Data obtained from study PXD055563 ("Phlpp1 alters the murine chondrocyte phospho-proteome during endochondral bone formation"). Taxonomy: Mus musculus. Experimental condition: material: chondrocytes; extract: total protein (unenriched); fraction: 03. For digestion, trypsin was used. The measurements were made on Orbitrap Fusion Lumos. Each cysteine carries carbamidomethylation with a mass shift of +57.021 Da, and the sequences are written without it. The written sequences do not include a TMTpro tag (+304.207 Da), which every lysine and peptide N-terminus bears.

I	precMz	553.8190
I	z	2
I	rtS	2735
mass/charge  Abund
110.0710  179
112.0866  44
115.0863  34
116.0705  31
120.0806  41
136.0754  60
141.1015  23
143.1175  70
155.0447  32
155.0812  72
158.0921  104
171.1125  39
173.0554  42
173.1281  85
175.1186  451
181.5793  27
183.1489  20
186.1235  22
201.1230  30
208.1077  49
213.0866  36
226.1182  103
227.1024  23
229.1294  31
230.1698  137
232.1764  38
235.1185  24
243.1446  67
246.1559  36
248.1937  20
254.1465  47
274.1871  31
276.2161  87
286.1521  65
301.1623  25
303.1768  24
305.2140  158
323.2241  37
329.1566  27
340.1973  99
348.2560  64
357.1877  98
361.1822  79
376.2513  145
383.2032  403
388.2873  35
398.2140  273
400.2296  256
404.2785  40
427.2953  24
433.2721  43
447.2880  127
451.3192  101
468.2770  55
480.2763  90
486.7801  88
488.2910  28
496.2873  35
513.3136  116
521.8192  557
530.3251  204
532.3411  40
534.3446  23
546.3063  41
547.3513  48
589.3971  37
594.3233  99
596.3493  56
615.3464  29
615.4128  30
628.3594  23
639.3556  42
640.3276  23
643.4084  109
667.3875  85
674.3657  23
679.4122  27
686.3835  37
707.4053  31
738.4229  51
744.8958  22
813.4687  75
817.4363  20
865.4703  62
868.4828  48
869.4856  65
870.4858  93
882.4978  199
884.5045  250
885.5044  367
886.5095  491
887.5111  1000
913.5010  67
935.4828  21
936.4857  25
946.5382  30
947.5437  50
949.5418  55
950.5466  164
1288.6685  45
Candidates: {"AAM[+15.9949]LPGAR": "99%"}
Monoisotopic mass: 1105.6239 Da | Error: -0.4 ppm | Explained intensity: 35% | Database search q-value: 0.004 | Protein match: 5'-3' exoribonuclease 2 (Xrn2, Q9DBR1) | Position in protein: 768-775 | Protein's organism: Mus musculus | Order not fixed by the main ion series: none
Explained peaks: 112.0866: imm(R-NH3) | 158.0921: y1-NH3 | 175.1186: y1 | 226.1182: int. PGA | 229.1294: y2-NH3 | 246.1559: y2 | 286.1521: y3-NH3 | 303.1768: y3 | 305.2140: tag ion | 348.2560: a1 | 376.2513: b1 | 383.2032: y4-NH3 | 400.2296: y4 | 447.2880: b2 | 496.2873: y5-NH3 | 513.3136: y5 | 521.8192: precursor-CH4SO²⁺ | 530.3251: b3-CH4SO | 594.3233: b3 | 596.3493: y6-CH4SO | 643.4084: b4-CH4SO | 667.3875: y7-CH4SO | 679.4122: a4 | 707.4053: b4